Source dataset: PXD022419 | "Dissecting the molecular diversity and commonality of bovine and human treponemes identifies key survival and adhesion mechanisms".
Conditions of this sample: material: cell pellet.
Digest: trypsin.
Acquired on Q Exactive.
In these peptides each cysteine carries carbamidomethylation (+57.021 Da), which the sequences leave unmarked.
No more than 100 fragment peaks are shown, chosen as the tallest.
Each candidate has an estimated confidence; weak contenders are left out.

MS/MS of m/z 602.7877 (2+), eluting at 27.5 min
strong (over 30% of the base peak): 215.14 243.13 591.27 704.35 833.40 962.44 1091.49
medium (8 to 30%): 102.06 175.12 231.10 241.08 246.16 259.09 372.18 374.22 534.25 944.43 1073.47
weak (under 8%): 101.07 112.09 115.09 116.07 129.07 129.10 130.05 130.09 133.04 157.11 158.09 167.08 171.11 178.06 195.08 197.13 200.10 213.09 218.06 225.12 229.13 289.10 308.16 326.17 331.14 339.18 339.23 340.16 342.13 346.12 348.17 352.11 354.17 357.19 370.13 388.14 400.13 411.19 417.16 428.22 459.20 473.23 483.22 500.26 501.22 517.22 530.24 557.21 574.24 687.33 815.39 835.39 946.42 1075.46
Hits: {"IEEELGCQAR": 0.99}
Modified residues: only the fixed ones
Calculated mass: 1203.5554 Da
Explained intensity: 92%
Cleavages seen: 9 of 9
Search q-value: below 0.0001
Protein: Enolase (eno, A0AA87NK67)
Neutral mass: 1203.561 Da
Assignments: 101.07 Imm-Q, 102.06 Imm-E, 112.09 Imm-R-NH3, 133.04 Imm-C(cam), 157.11 y(1)-H2O, 158.09 y(1)-NH3, 171.11 internal LG, 175.12 y(1), 200.10 internal QA, 215.14 a(2), 218.06 internal GC, 225.12 b(2)-H2O, 229.13 y(2)-NH3, 231.10 internal EE-CO, 241.08 internal EE-H2O, 243.13 b(2), 246.16 y(2), 259.09 internal EE, 289.10 internal CQ, 331.14 internal LGC, 346.12 internal GCQ, 354.17 b(3)-H2O, 357.19 y(3)-NH3, 370.13 internal EEE-H2O, 372.18 b(3), 374.22 y(3), 388.14 internal EEE, 417.16 internal GCQA, 459.20 internal LGCQ, 473.23 a(4), 501.22 b(4), 517.22 y(4)-NH3, 534.25 y(4), 574.24 y(5)-NH3, 591.27 y(5), 687.33 y(6)-NH3, 704.35 y(6), 815.39 y(7)-H2O, 833.40 y(7), 944.43 y(8)-H2O, 962.44 y(8), 1073.47 y(9)-H2O, 1091.49 y(9)